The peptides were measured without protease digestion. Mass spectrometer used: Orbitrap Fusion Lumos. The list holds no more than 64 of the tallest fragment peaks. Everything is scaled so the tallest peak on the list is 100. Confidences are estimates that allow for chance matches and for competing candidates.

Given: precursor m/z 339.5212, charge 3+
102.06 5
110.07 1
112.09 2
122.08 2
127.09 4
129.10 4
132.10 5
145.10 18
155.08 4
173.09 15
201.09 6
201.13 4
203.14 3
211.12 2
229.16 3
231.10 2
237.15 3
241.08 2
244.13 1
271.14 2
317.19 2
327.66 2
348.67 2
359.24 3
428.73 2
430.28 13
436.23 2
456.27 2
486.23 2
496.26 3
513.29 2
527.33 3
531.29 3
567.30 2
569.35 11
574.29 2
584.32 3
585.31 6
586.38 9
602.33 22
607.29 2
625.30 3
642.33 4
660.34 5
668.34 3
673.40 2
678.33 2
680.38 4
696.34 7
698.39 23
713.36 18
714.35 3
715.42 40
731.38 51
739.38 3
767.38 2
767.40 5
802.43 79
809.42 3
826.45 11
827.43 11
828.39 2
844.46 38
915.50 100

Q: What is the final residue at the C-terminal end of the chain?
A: L/I = leucine or isoleucine.

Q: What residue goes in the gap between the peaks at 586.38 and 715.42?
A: It works out to 129.04, which fits glutamate (E) (residue mass 129.04).

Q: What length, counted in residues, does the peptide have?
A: Its length is 9 residues.

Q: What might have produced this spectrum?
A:
1) TAEERARAL | 99%

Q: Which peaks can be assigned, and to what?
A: 915.50 y(8), 715.42 y(6), 844.46 y(7), 698.39 y(6)-NH3, 145.10 a(2), 173.09 b(2), 430.28 y(4), 569.35 y(5)-NH3, 827.43 y(7)-NH3, 826.45 y(7)-H2O, 586.38 y(5), 201.09 internal AE, 102.06 imm E, 132.10 y(1), 155.08 b(2)-H2O, 359.24 y(3), 203.14 y(2), 112.09 imm R-NH3, 513.29 internal ERAR, 486.23 internal AEER

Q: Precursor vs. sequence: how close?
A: The calculated value is m/z 339.5210, and the resulting error is +0.7 ppm.

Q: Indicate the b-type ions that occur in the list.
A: b2.